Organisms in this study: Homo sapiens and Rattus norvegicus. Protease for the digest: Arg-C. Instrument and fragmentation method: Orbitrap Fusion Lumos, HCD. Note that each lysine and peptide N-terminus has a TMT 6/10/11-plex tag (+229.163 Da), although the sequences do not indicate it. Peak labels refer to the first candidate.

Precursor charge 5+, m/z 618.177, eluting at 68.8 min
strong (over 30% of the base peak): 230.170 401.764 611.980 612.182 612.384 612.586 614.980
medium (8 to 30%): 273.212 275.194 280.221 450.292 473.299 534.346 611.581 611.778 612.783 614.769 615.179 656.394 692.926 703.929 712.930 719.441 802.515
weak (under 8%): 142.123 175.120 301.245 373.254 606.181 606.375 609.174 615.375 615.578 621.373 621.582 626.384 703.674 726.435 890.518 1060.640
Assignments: no assignments
Peptide: unassigned
Precursor neutral mass: 3085.849 Da